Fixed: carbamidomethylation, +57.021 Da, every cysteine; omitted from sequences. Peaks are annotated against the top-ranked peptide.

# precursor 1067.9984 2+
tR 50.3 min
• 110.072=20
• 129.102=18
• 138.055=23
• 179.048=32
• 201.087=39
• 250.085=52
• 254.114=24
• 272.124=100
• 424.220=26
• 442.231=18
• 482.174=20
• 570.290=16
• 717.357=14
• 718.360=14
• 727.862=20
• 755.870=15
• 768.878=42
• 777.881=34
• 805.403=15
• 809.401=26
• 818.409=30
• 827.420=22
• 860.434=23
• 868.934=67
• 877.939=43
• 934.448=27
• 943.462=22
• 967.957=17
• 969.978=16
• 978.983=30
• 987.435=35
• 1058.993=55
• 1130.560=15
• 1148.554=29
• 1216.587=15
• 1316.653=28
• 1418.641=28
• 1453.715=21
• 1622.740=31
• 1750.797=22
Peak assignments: 110.072 [imm H] | 179.048 [y(1)] | 201.087 [b(2)] | 250.085 [y(2)] | 254.114 [b(3)-18] | 272.124 [b(3)] | 424.220 [b(5)-18] | 442.231 [b(5)] | 482.174 [y(4)] | 570.290 [b(7)] | 717.357 [b(8)] | 718.360 [b(15)-18(2+)] | 768.878 [b(16)-18(2+)] | 777.881 [b(16)(2+)] | 818.409 [b(17)-18(2+)] | 827.420 [b(17)(2+)] | 868.934 [b(18)-18(2+)] | 877.939 [b(18)(2+)] | 934.448 [b(19)-18(2+)] | 943.462 [b(19)(2+)] | 967.957 [y(19)(2+)] | 969.978 [b(20)-18(2+)] | 978.983 [b(20)(2+)] | 987.435 [y(9)] | 1058.993 [precursor-18(2+)] | 1130.560 [b(12)-18] | 1148.554 [b(12)] | 1216.587 [y(11)] | 1316.653 [b(14)] | 1418.641 [y(13)] | 1453.715 [b(15)] | 1622.740 [y(15)] | 1750.797 [y(17)]
Top hit: EAALGAGFSDKTPAHTVTMAC (99%)
Chemical formula: C90H143N25O31S2; Monoisotopic mass: 2133.9823 Da; Precursor mass error: -0.0 ppm; Protein match: Trifunctional enzyme subunit beta, mitochondrial (HADHB, P55084); Position in protein: 118-138; Organism: Homo sapiens; Observed mass: 2133.982 Da

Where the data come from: The origin of the sample is Homo sapiens. Recorded for this sample: material: kidney tissue; method: LC-MS/MS, Q Exactive HF. Fragmented using HCD.